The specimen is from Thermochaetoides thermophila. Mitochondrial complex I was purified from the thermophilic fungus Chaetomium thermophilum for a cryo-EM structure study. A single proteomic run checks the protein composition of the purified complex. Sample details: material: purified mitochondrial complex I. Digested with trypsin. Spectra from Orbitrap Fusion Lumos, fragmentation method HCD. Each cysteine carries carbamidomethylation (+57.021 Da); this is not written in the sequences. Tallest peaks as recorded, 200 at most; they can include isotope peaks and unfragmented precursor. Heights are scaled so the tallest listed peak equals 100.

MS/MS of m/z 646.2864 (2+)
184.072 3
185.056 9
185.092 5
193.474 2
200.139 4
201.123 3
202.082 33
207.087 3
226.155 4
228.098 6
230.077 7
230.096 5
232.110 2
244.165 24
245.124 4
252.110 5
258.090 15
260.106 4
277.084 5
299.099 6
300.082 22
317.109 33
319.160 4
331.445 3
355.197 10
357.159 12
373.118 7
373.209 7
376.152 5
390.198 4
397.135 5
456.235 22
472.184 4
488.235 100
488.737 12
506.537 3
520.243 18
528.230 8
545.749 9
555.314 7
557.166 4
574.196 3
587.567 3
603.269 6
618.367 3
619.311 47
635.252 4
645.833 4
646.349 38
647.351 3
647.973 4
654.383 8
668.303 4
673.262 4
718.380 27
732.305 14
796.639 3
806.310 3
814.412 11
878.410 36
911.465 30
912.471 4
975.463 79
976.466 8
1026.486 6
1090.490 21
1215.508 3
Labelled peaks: b2-H2O 184.07; b2-NH3 185.06; b2 202.08; y2-H2O 226.16; ND internal 230.08; PC-CO internal 230.10; CV-CO internal 232.11; y2 244.17; PC internal 258.09; CV internal 260.11; M[+15.9949]E internal 277.08; b3-H2O 299.10; b3-NH3 300.08; b3 317.11; y3-H2O 355.20; PCV internal 357.16; DPC internal 373.12; y3 373.21; VM[+15.9949]E internal 376.15; b4-NH3 397.14; y8-CH4SO(2+) 456.24; DPCV internal 472.18; y8(2+) 488.24; y8(2+) M+1 488.74; y4 520.24; y9(2+) 545.75; y5-CH4SO 555.31; b5-NH3 557.17; b5 574.20; y5 619.31; y6-CH4SO 654.38; b6 673.26; y6 718.38; PCVVM[+15.9949]E internal 732.31; y7-CH4SO 814.41; y7 878.41; y8-CH4SO 911.47; y8-CH4SO M+1 912.47; y8 975.46; y8 M+1 976.47; y9-CH4SO 1026.49; y9 1090.49
Plausible peptides:
#1 SNDPCVVM[+15.9949]EPK: 0.99
Modifications: oxidation on M8; Formula: C52H86N14O20S2; Precursor error: -0.1 ppm; Intensity explained: 84%; Backbone bonds with an ion: 8 of 10; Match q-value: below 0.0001; Observed mass: 1290.558 Da; Order not shown by the fragments: S1-N2, P10-K11